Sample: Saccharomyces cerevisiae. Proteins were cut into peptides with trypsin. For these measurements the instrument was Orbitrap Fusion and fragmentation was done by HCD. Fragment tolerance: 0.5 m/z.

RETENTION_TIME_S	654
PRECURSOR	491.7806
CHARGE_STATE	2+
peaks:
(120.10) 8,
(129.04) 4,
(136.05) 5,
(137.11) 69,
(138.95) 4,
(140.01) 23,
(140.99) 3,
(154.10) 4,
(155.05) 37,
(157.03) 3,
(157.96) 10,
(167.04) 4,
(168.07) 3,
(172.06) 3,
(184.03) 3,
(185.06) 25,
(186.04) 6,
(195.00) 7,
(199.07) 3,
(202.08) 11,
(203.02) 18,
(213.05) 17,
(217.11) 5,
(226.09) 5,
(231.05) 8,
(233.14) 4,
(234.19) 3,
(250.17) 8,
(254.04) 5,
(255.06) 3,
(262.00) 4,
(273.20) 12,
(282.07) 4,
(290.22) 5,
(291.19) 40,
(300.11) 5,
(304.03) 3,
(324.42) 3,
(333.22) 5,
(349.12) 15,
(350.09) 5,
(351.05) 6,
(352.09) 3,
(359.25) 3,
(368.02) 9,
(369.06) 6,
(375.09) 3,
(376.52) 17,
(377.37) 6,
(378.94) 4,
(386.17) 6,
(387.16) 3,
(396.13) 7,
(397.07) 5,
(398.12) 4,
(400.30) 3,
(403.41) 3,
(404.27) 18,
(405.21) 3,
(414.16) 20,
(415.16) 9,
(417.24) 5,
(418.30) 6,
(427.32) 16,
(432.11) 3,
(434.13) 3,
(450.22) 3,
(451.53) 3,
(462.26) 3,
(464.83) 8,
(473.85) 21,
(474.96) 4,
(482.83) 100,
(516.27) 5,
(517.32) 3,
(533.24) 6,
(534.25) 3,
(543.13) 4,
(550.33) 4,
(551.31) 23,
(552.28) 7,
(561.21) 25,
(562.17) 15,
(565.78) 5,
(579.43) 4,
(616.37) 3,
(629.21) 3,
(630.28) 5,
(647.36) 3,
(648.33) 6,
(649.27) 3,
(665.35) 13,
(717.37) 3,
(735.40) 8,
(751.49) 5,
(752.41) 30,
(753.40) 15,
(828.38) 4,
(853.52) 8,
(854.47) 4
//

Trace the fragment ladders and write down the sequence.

Converting the precursor at m/z 491.7806 (2+) to neutral mass gives 981.547 Da.

Series: y; read from: C-terminus; start: water plus a proton (19.018):
y(n) 155.05: +136.03 = a gap that this step does not resolve
y(n) 291.19: +136.14 = a gap that this step does not resolve
y(n) 404.27: +113.08 = L/I
y(n) 551.31: +147.04 = F
y(n) 665.35: +114.04 = N
y(n) 752.41: +87.06 = S
y(n) 853.52: +101.11 = T
Difference between MH+ and the last y ion: 129.03 = E

b series, read from the N-terminus, beginning at a proton (1.007):
b2 231.05: +230.04 = a mass that would fit D + D, or E + T, or M + V
b4 432.11: +201.06 = a mass that would fit N + S
b(n) 828.38: +396.27 = a gap that this step does not resolve
Difference between MH+ less water and the last b ion: 136.16 = a gap that this step does not resolve

From these steps alone: ETSNFL[gap 136.14][gap 136.03]. L = Leu or Ile.

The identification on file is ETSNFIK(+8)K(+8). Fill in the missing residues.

K(+8) weighs 136.109, for the gap of 136.14.
K(+8) weighs 136.109, for the gap of 136.03.
Calculated mass 981.547 Da; observed 981.547 Da.

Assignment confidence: very high
Peaks accounted for:
120.10  Imm-F
137.11  y(1)-H2O
155.05  y(1)
203.02  a(2)
213.05  b(2)-H2O
231.05  b(2)
273.20  y(2)-H2O
291.19  y(2)
300.11  b(3)-H2O
404.27  y(3)
405.21  y(3) 13C
414.16  b(4)-H2O
427.32  y(7)²⁺
432.11  b(4)
482.83  precursor-H2O²⁺
551.31  y(4)
552.28  y(4) 13C
561.21  b(5)-H2O
648.33  y(5)-NH3
649.27  y(5)-NH3 13C
665.35  y(5)
735.40  y(6)-NH3
752.41  y(6)
753.40  y(6) 13C
828.38  b(7)
853.52  y(7)
854.47  y(7) 13C